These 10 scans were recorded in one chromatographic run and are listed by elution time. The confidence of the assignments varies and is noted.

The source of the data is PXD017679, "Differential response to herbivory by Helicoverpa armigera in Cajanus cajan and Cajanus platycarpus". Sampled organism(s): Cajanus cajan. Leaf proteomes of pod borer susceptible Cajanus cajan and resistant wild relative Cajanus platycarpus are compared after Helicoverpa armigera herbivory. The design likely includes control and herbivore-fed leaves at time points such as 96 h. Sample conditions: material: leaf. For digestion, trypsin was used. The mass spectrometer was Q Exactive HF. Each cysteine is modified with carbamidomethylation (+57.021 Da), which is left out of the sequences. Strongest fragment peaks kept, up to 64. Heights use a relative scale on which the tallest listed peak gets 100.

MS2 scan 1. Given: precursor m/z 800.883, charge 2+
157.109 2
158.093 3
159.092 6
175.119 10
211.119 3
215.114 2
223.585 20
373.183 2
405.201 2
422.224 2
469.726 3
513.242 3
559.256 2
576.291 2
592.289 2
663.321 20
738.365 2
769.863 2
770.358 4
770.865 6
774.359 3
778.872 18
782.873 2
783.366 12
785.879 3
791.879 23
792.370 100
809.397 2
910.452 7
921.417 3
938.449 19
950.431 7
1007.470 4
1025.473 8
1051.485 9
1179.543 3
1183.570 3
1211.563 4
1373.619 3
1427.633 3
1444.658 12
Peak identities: 175.119 (y1), 576.291 (y5), 663.321 (y6), 792.370 (y7), 950.431 (y9), 1051.485 (y10), 1179.543 (y11), 1373.619 (y13), 1444.658 (y14), 422.224 (b4), 738.365 (b7), 809.397 (b8), 405.201 (b8 2+), 938.449 (b9), 469.726 (b9 2+), 1025.473 (b10), 513.242 (b10 2+), 1211.563 (b11), 157.109 (y1-H2O), 158.093 (y1-NH3), 215.114 (y2-NH3), 373.183 (y4-NH3), 559.256 (y5-NH3), 774.359 (y7-H2O), 1427.633 (y14-NH3), 211.119 (b2-NH3), 921.417 (b9-NH3), 1007.470 (b10-H2O), 910.452 (a9), 791.879 (parent-H2O 2+), 159.092 (Imm-W)
Suggested sequence: RAGHQTSAESWGTGR (prob. 99%)

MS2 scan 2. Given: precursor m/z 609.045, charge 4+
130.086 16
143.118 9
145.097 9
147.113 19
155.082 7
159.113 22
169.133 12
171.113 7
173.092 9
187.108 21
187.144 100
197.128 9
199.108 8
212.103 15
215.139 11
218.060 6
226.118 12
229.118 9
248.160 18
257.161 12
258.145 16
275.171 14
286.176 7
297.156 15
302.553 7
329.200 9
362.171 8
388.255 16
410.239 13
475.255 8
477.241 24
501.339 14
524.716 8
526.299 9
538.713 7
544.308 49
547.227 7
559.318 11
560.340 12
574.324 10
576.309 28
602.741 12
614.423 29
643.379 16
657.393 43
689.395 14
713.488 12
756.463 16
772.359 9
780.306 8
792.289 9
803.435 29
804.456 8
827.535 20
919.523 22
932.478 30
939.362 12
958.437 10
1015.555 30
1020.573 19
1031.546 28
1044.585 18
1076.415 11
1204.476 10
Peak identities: 147.113 (y1), 248.160 (y2), 560.340 (y6), 657.393 (y7), 329.200 (y7 2+), 804.456 (y8), 1015.555 (y10), 215.139 (b2), 130.086 (y1-NH3), 197.128 (b2-H2O), 187.144 (a2), 226.118 (PGA internal), 286.176 (AIT internal), 297.156 (PGAA internal), 410.239 (PGAAI internal)
Suggested sequence: TLDTAHHDDFHQPNFPGAAITK (prob. 90%)
Apparently also in the isolation window: VPTYLVPATQK, 2+, precursor 608.85. Ions: 275.171 (y2), 544.308 (y5), 574.324 (b5), 643.379 (y6), 756.463 (y7), 919.523 (y8), 1020.573 (y9)

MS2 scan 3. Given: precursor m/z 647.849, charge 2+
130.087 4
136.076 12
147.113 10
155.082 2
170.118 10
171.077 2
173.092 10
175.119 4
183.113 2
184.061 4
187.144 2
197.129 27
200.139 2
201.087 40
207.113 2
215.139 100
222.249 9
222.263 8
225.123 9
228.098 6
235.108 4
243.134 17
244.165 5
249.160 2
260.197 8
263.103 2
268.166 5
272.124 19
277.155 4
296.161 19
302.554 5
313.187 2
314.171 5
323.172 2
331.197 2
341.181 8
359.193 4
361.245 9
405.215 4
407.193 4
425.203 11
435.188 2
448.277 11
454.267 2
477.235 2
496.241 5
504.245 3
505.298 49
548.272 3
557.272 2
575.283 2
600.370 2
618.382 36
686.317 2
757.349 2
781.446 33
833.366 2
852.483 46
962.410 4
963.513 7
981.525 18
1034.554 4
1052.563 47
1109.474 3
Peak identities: 147.113 (y1), 260.197 (y2), 361.245 (y3), 448.277 (y4), 505.298 (y5), 618.382 (y6), 781.446 (y7), 852.483 (y8), 981.525 (y9), 1052.563 (y10), 243.134 (b2), 314.171 (b3), 130.087 (y1-NH3), 600.370 (y6-H2O), 963.513 (y9-H2O), 1034.554 (y10-H2O), 225.123 (b2-H2O), 296.161 (b3-H2O), 425.203 (b4-H2O), 496.241 (b5-H2O), 215.139 (a2), 173.092 (AE-CO internal), 201.087 (AE internal), 207.113 (AY-CO internal), 235.108 (AY internal), 249.160 (YL-CO internal), 272.124 (AEA internal), 277.155 (YL internal), 359.193 (LGST internal), 405.215 (AYLG internal), 435.188 (AEAY internal), 477.235 (EAYL internal), 136.076 (Imm-Y)
Suggested sequence: EIAEAYLGSTIK (prob. 99%)

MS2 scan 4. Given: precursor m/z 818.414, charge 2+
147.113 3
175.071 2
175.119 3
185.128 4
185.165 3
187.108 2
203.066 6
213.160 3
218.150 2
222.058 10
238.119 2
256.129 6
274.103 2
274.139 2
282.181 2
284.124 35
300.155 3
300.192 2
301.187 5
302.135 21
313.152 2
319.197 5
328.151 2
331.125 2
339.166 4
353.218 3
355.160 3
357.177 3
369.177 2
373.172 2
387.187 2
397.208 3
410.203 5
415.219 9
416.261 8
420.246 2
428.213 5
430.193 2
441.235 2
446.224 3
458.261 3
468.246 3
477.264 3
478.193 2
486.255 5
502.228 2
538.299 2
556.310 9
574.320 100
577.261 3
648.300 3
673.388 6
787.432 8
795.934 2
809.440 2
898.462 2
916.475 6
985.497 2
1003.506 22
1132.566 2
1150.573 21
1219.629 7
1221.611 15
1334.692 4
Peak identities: 147.113 (y1), 218.150 (y2), 319.197 (y3), 420.246 (y4), 477.264 (y5), 574.320 (y6), 673.388 (y7), 787.432 (y8), 916.475 (y9), 1003.506 (y10), 1150.573 (y11), 1221.611 (y12), 1334.692 (y13), 203.066 (b2), 302.135 (b3), 415.219 (b4), 486.255 (b5), 301.187 (y3-H2O), 556.310 (y6-H2O), 898.462 (y9-H2O), 985.497 (y10-H2O), 1132.566 (y11-H2O), 284.124 (b3-H2O), 397.208 (b4-H2O), 468.246 (b5-H2O), 175.071 (a2), 274.139 (a3), 458.261 (a5), 185.128 (LA internal), 185.165 (VL-CO internal), 187.108 (SV internal), 213.160 (VL internal), 238.119 (PGT-H2O internal), 256.129 (PGT internal), 282.181 (SVL-H2O internal), 300.192 (SVL internal), 331.125 (SEN internal), 357.177 (PGTT internal), 428.213 (PGTTA internal), 430.193 (SENV internal), 478.193 (FSEN internal)
Suggested sequence: DSVLAFSENVPGTTAK (prob. 99%)

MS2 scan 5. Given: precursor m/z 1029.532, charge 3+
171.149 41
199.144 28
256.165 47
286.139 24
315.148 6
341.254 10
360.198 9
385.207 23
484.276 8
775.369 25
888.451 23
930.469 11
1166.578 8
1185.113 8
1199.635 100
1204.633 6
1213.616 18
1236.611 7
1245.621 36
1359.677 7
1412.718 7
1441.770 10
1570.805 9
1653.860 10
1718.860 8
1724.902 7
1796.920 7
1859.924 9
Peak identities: 360.198 (y3), 775.369 (y7), 888.451 (y8), 1199.635 (y11), 1441.770 (y14), 1570.805 (y15), 1859.924 (y18), 930.469 (y18 2+), 1166.578 (y23 2+), 1245.621 (y25 2+), 1359.677 (y27 2+), 199.144 (b2), 256.165 (b3), 484.276 (b5), 1653.860 (y16-CH4SO), 1213.616 (y25-CH4SO 2+), 1236.611 (y25-H2O 2+), 171.149 (a2), 286.139 (GID internal), 385.207 (VGID internal)
Suggested sequence: VVGIDLGTTNSAVAAM[Oxidation]EGGKPTIITNAEGQR (prob. 90%)

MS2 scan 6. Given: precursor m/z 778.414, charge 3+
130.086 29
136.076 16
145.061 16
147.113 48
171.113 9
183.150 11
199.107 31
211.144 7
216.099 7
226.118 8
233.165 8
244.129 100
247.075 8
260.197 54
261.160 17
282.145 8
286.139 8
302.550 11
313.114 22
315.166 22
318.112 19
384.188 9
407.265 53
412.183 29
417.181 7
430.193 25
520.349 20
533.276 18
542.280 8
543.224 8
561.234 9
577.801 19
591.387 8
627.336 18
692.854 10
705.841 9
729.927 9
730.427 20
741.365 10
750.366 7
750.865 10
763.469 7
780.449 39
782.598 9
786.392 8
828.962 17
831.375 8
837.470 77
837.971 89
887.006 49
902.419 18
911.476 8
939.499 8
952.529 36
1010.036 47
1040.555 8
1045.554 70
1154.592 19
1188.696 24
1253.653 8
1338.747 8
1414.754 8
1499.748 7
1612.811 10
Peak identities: 147.113 (y1), 260.197 (y2), 407.265 (y3), 520.349 (y4), 591.387 (y5), 763.469 (y7), 1188.696 (y12), 729.927 (y15 2+), 780.449 (y16 2+), 837.470 (y17 2+), 887.006 (y18 2+), 952.529 (y19 2+), 1010.036 (y20 2+), 1045.554 (y21 2+), 145.061 (b2), 244.129 (b3), 315.166 (b4), 430.193 (b5), 561.234 (b6), 130.086 (y1-NH3), 828.962 (y17-NH3 2+), 226.118 (b3-H2O), 412.183 (b5-H2O), 543.224 (b6-H2O), 171.113 (VA internal), 216.099 (NT internal), 233.165 (LF-CO internal), 247.075 (DM internal), 261.160 (LF internal), 286.139 (VAD internal), 318.112 (ADM internal), 417.181 (VADM internal), 837.971 (y17 2+ 13C)
Suggested sequence: SGVADMVNTGGRPGSAITAALFLK (prob. 99%)

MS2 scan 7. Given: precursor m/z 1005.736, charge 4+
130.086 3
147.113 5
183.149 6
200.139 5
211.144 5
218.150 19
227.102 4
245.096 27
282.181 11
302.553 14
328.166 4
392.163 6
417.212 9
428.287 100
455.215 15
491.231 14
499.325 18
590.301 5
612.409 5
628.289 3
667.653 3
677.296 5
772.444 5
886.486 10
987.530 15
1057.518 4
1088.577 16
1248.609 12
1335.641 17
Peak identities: 147.113 (y1), 218.150 (y2), 428.287 (y4), 499.325 (y5), 612.409 (y6), 772.444 (y7), 886.486 (y8), 987.530 (y9), 1088.577 (y10), 1248.609 (y11), 1335.641 (y12), 677.296 (b6), 130.086 (y1-NH3), 200.139 (y2-H2O), 183.149 (PL-CO internal), 211.144 (PL internal), 227.102 (PE internal), 245.096 (PM[Oxidation] internal), 282.181 (LAP internal), 392.163 (PM[Oxidation]F internal), 455.215 (PELD internal), 491.231 (PM[Oxidation]FV internal), 590.301 (PM[Oxidation]FVV internal)
Suggested sequence: DAPM[Oxidation]FVVGVNEHEYKPELDIISNASCTTNCLAPLAK (prob. 90%)

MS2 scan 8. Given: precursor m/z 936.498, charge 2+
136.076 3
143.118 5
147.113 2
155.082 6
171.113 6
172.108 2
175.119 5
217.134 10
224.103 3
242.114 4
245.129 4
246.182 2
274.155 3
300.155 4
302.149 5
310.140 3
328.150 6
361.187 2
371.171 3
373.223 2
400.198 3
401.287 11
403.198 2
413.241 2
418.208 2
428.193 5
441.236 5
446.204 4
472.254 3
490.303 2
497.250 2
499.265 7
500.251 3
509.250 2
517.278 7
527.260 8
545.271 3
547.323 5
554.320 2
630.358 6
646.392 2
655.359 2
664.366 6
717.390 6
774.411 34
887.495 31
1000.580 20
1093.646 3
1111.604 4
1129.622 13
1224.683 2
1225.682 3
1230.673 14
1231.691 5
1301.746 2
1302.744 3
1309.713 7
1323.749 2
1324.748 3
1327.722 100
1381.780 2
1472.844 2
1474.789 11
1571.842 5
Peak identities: 175.119 (y1), 401.287 (y3), 630.358 (y6), 717.390 (y7), 774.411 (y8), 887.495 (y9), 1000.580 (y10), 1129.622 (y11), 1230.673 (y12), 1327.722 (y13), 664.366 (y13 2+), 1474.789 (y14), 1571.842 (y15), 545.271 (b6), 1111.604 (y11-H2O), 1309.713 (y13-H2O), 655.359 (y13-H2O 2+), 527.260 (b6-H2O), 517.278 (a6), 155.082 (GP internal), 217.134 (PF-CO internal), 224.103 (SGP-H2O internal), 242.114 (SGP internal), 245.129 (PF internal), 302.149 (GPF internal), 310.140 (PTE-H2O internal), 328.150 (PTE internal), 413.241 (EILG internal), 441.236 (PTEI internal), 554.320 (PTEIL internal)
Suggested sequence: VGSGPFPTEILGSGGDLLR (prob. 99%)
Apparently also in the isolation window: GIEVGLAHGYLLVGPFVK, 2+, precursor 935.04. Ions: 147.113 (y1), 171.113 (b2), 246.182 (y2), 300.155 (b3), 490.303 (y4), 547.323 (y5), 646.392 (y6)

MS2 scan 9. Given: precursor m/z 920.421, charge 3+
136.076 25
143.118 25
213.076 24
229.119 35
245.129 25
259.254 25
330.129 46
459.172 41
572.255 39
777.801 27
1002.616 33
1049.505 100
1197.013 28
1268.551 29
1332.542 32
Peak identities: 1332.542 (y10), 330.129 (b3), 459.172 (b4), 572.255 (b5), 1268.551 (y10-CH4SO), 136.076 (Imm-Y)
Suggested sequence: DDVELVAVNDPFITTDYM[Oxidation]TYM[Oxidation]FK (prob. 60%)

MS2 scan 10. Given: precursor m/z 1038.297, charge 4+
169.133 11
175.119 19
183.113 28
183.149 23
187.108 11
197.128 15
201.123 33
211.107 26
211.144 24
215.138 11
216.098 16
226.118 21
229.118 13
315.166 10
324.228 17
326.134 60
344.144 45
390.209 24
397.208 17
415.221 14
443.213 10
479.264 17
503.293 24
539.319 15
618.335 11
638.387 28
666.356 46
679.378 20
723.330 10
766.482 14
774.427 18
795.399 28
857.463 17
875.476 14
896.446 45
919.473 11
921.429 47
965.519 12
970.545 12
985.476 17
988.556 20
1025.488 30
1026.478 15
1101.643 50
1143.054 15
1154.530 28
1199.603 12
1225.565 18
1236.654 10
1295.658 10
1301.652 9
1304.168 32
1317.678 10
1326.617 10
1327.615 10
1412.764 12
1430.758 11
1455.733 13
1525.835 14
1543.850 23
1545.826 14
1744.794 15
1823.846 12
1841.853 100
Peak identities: 175.119 (y1), 390.209 (y3), 503.293 (y4), 666.356 (y5), 795.399 (y6), 896.446 (y7), 1025.488 (y8), 1154.530 (y9), 1225.565 (y10), 1326.617 (y11), 1744.794 (y15), 1841.853 (y16), 921.429 (y16 2+), 985.476 (y17 2+), 1304.168 (y23 2+), 1545.826 (y28 2+), 1236.654 (y35 3+), 229.118 (b2), 344.144 (b3), 443.213 (b4), 1317.678 (b14), 1430.758 (b15), 1543.850 (b16), 1823.846 (y16-H2O), 1295.658 (y23-NH3 2+), 211.107 (b2-H2O), 326.134 (b3-H2O), 1525.835 (b16-H2O), 201.123 (a2), 415.221 (a4), 169.133 (VP-CO internal), 183.149 (LP-CO internal), 197.128 (VP internal), 211.144 (LP internal), 215.138 (TI internal), 216.098 (SQ internal), 315.166 (SQV internal), 324.228 (ILP internal), 539.319 (PLLSQ internal), 638.387 (PLLSQV internal), 1327.615 (y11 13C)
Suggested sequence: EVDVPVVGGHAGVTILPLLSQVKPPSSFTAEETEYLTNR (prob. 99%)